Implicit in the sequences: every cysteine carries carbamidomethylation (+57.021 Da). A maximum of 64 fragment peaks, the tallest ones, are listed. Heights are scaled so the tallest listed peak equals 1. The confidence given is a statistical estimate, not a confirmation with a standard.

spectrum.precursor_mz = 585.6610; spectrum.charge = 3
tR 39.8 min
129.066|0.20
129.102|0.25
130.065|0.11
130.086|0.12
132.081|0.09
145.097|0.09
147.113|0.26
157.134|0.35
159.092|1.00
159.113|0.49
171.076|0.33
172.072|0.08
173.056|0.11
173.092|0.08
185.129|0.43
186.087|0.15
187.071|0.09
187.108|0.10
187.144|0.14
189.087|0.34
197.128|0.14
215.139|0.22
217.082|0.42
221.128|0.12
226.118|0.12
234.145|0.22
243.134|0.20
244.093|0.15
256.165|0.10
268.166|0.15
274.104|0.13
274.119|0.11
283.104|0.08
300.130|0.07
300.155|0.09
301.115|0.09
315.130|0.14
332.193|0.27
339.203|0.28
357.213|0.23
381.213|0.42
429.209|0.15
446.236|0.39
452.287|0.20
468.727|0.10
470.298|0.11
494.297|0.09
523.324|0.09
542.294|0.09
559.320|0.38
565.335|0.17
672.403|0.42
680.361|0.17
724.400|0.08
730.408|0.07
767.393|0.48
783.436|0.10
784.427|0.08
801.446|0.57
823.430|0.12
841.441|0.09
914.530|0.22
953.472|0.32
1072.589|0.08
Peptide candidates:
1. LAATIADGQIELLNGQK: 0.99
Mods: none; Elemental formula: C76H131N21O26; Cleavages seen: 11 of 16; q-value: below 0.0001; From protein: Lipoprotein (VSAL_I2040, B6EHR3); Protein positions: 403-419; Species: Aliivibrio salmonicida; Residues whose order the peaks leave open: L1-A2, A6-Q9, G15-Q16
What each peak is:
y1+: 147.113
y3+: 332.193
y4+: 446.236
y5+: 559.320
y6+: 672.403
y7+: 801.446
y8+: 914.530
b2+: 185.129
b3+: 256.165
b4+: 357.213
b5+: 470.298
b9+: 841.441
y1-H2O+: 129.102
y1-NH3+: 130.086
y4-NH3+: 429.209
y5-NH3+: 542.294
y7-H2O+: 783.436
y7-NH3+: 784.427
b4-H2O+: 339.203
b5-H2O+: 452.287
b6-H2O+: 523.324
b9-H2O+: 823.430
a2+: 157.134
ADG internal: 244.093
NGQ internal: 300.130
IAD internal: 300.155
DGQ internal: 301.115
Likely also present: TDWSDAIFSK, charge 2, m/z 585.28; its peaks: b2+ 217.082, y2+ 234.145, y3+ 381.213, y4+ 494.297, y5+ 565.335, y6+ 680.361, y7+ 767.393, y8+ 953.472

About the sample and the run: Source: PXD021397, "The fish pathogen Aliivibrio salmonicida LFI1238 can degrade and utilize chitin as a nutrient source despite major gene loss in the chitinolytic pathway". This one is from Aliivibrio salmonicida LFI1238. Conditions of this sample: strain: LFI1238; medium: minimal medium with 1% beta-chitin as sole carbon source; time: mid-exponential phase. Proteins were digested with trypsin. For these measurements the instrument was Q Exactive and fragmentation was done by HCD.